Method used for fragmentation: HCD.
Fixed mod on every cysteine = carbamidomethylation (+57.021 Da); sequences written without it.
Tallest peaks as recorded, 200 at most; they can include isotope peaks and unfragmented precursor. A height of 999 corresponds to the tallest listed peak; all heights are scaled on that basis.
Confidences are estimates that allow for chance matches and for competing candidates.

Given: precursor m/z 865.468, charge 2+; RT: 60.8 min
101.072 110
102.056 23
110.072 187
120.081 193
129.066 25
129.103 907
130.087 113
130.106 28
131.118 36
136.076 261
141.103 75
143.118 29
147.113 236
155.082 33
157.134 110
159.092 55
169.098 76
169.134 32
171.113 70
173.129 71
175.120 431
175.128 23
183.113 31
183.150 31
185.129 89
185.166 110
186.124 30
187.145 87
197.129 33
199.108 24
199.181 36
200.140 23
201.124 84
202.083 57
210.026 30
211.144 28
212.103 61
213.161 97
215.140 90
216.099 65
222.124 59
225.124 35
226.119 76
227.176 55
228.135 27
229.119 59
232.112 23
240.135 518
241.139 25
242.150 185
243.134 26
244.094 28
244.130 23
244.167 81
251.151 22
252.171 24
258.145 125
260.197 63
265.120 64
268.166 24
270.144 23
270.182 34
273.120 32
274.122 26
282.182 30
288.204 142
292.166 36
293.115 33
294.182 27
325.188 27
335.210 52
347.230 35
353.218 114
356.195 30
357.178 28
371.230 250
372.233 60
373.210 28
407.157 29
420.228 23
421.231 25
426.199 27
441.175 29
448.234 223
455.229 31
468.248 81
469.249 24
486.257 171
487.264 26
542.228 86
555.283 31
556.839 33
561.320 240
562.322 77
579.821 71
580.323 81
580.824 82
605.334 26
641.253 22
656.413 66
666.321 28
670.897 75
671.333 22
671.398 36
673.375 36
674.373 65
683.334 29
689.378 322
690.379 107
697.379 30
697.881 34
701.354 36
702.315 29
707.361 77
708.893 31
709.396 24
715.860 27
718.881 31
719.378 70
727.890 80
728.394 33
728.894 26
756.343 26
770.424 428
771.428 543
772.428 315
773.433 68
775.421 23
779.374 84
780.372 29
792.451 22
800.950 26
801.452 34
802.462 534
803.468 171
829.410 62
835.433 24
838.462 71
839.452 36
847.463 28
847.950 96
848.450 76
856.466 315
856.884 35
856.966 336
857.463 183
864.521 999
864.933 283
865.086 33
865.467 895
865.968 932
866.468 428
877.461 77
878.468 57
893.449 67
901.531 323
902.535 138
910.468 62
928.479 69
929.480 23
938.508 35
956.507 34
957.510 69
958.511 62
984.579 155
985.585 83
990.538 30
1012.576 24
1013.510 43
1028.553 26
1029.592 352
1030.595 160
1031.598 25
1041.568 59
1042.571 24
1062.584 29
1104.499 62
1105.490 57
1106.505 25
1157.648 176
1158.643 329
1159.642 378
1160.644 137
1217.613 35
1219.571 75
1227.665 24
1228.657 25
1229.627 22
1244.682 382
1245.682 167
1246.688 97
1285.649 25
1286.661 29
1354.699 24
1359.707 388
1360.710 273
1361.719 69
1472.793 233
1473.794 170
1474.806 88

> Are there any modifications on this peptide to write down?
None to report.

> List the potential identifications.
EKLDSQQVLQLCLR (0.99)

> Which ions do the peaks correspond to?
101.072 is Q immonium, 102.056 is a1+, 175.120 is y1+, 185.166 is internal-VL-CO, 200.140 is internal-QV-CO, 201.124 is internal-LD-CO, 213.161 is internal-VL, 216.099 is internal-SQ, 228.135 is internal-QV, 229.119 is internal-LD, 240.135 is b2-H2O+, 241.139 is b2-H2O+ M+1, 242.150 is internal-LQ, 258.145 is b2+, 274.122 is internal-LC, 288.204 is y2+, 353.218 is b3-H2O+, 356.195 is internal-QQV, 371.230 is b3+, 372.233 is b3+ M+1, 448.234 is y3+, 468.248 is b4-H2O+, 469.249 is b4-H2O+ M+1, 486.257 is b4+, 487.264 is b4+ M+1, 555.283 is b5-H2O+, 561.320 is y4+, 562.322 is y4+ M+1, 683.334 is b6-H2O+, 689.378 is y5+, 690.379 is y5+ M+1, 701.354 is b6+, 727.890 is y12-H2O++, 728.394 is y12-H2O++ M+1, 728.894 is y12-H2O++ M+2, 800.950 is y13++, 801.452 is y13++ M+1, 802.462 is y6+, 803.468 is y6+ M+1, 829.410 is b7+, 856.466 is parent-H2O++, 856.966 is parent-H2O++ M+1, 857.463 is parent-H2O++ M+2, 865.467 is parent++, 865.968 is parent++ M+1, 866.468 is parent++ M+2, 901.531 is y7+, 902.535 is y7+ M+1, 910.468 is b8-H2O+, 928.479 is b8+, 929.480 is b8+ M+1, 1029.592 is y8+, 1030.595 is y8+ M+1, 1031.598 is y8+ M+2, 1041.568 is b9+, 1042.571 is b9+ M+1, 1157.648 is y9+, 1227.665 is y10-NH3+, 1244.682 is y10+, 1245.682 is y10+ M+1, 1246.688 is y10+ M+2, 1359.707 is y11+, 1360.710 is y11+ M+1, 1361.719 is y11+ M+2, 1472.793 is y12+, 1473.794 is y12+ M+1, 1474.806 is y12+ M+2

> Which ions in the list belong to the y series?
y1, y2, y3, y4, y5, y6, y7, y8, y9, y10, y11, y12 and y13.